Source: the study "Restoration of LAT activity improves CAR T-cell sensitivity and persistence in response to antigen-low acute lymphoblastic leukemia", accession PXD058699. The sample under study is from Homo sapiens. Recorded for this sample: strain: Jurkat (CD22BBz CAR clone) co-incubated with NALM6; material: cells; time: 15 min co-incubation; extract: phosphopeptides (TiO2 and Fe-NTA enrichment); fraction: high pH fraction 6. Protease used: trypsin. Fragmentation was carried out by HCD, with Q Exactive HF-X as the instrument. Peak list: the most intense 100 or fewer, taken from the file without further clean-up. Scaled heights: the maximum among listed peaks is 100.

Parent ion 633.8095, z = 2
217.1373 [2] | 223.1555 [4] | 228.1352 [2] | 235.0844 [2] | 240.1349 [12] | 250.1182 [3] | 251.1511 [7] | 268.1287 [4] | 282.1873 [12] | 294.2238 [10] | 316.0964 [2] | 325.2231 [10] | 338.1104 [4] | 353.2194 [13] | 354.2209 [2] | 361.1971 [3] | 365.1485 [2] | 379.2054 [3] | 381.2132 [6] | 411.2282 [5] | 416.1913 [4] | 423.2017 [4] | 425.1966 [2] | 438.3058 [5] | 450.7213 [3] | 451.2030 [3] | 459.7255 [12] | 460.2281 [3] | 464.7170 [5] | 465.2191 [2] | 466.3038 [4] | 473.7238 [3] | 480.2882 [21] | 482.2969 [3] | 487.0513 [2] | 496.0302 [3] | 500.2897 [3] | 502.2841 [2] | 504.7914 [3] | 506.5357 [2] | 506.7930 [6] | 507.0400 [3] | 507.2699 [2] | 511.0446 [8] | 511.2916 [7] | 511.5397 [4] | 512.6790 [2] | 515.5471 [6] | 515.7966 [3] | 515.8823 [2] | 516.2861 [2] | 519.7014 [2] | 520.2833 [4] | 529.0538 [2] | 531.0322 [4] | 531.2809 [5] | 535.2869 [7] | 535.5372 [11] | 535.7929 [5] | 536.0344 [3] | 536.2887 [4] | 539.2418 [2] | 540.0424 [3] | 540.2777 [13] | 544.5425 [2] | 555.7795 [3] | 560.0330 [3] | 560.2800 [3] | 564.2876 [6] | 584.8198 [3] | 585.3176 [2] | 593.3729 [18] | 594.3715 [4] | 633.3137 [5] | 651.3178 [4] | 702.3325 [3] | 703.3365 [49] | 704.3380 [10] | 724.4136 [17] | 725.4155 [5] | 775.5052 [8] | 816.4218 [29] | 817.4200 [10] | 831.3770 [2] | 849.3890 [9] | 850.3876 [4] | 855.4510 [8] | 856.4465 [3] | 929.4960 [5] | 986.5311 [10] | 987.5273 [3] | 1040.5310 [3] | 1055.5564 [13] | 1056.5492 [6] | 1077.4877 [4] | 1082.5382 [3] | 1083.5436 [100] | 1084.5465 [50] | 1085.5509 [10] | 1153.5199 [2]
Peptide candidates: {"IS[+79.9663]GLIYEETR[+6.0201]": "very high, 99%"}
Formula: C46[13C]6H86N13O21P
Error: +3.5 ppm
Intensity explained: 30%
Source protein: Histone H4 (H4C1, P62805)
Organism: Homo sapiens
Observed mass: 1265.604 Da
Annotated peaks: 703.3365 is y_5, 816.4218 is y_6, 353.2194 is b_4-H3PO4, 540.2777 is y_4, 1055.5564 is y_9-H3PO4, 240.1349 is b_3-H3PO4, 282.1873 is y_2, 704.3380 is y_5 iso1, 986.5311 is y_8, 817.4200 is y_6 iso1, 564.2876 is b_5, 411.2282 is y_3, 929.4960 is y_7, 423.2017 is a_4, 536.2887 is a_5, 466.3038 is b_5-H3PO4, 338.1104 is b_3, 987.5273 is y_8 iso1, 451.2030 is b_4, 584.8198 is parent-H3PO4 2+, 1153.5199 is y_9, 354.2209 is b_4-H3PO4 iso1, 585.3176 is parent-H3PO4 2+ iso1